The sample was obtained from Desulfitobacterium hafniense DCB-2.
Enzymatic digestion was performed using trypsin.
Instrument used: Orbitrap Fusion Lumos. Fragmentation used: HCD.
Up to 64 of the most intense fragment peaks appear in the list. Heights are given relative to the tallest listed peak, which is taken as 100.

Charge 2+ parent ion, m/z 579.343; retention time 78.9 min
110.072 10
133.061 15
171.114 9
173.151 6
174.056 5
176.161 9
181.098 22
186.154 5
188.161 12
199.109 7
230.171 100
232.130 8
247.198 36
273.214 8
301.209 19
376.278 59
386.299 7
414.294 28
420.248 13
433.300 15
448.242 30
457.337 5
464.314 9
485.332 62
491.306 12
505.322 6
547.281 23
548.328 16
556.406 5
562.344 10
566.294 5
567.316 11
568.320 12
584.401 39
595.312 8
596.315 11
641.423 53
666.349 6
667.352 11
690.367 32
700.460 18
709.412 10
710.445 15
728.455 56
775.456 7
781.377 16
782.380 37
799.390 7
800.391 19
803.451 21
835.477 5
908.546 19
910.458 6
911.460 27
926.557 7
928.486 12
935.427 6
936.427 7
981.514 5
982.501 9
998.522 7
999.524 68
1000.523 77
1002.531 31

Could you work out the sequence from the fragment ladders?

The precursor's neutral mass is 1156.671 Da, given m/z 579.343 and charge 2+.

b series, N-terminal end first, starting from the mass of a proton (1.007):
b1 301.209: +300.202 = A with the terminal +229.16
b2 414.294: +113.085 = L/I
b3 485.332: +71.038 = A
b4 584.401: +99.069 = V
b5 641.423: +57.022 = G
b6 728.455: +87.032 = S
b8 926.557: +198.102 = maybe P + T; order not shown
The last b ion falls 213.11 short of MH+ minus water, which corresponds to maybe G + R, or N + V; order not shown

From these steps alone: [TMT6plex]-ALAVGS{198.102}{213.11}. Each L may be isoleucine.

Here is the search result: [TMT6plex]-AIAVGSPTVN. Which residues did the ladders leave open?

PT accounts for the 198.102 gap (calc. 198.100).
VN accounts for the 213.11 gap (calc. 213.111).
Its calculated mass is 1156.665 Da, and the precursor gives 1156.671.

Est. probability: 0.99
Fragment assignments: 133.061 = y1 | 230.171 = whole tag | 232.130 = y2 | 273.214 = a1 | 301.209 = b1 | 386.299 = a2 | 414.294 = b2 | 457.337 = a3 | 485.332 = b3 | 556.406 = a4 | 584.401 = b4 | 641.423 = b5 | 700.460 = a6 | 710.445 = b6-H2O | 728.455 = b6 | 908.546 = b8-H2O | 926.557 = b8